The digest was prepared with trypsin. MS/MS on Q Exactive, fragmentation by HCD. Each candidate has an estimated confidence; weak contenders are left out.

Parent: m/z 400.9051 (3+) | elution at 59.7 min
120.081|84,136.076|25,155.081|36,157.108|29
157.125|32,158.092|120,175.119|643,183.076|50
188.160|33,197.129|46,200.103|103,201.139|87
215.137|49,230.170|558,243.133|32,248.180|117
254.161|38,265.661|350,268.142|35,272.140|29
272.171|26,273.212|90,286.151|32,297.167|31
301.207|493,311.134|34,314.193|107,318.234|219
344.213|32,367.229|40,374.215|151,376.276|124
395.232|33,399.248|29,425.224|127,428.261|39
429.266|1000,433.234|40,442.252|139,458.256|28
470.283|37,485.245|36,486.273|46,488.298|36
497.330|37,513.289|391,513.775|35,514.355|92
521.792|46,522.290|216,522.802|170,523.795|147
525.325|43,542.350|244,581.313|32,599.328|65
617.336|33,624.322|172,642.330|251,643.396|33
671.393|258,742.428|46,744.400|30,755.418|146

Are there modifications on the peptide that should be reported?
Yes, it has a TMT 6/10/11-plex tag on the N-terminus.

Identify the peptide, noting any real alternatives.
[+229.1629]-AQLEAQRR
Probability: 0.99
Runners-up: -

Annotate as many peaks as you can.
157.108 y1-H2O | 158.092 y1-NH3 | 175.119 y1 | 200.103 int. AQ | 215.137 int. LE-CO | 230.170 tag ion | 243.133 int. LE | 265.661 y4^2 | 273.212 a1 | 301.207 b1 | 314.193 y2-NH3 | 395.232 precursor-NH3^3 | 429.266 b2 | 442.252 y3-NH3 | 485.245 int. EAQR | 513.289 y4-NH3 | 514.355 a3 | 525.325 b3-NH3 | 542.350 b3 | 642.330 y5-NH3 | 643.396 a4 | 671.393 b4 | 742.428 b5 | 755.418 y6-NH3

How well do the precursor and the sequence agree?
The theoretical m/z is 400.9052, which gives an error of -0.2 ppm.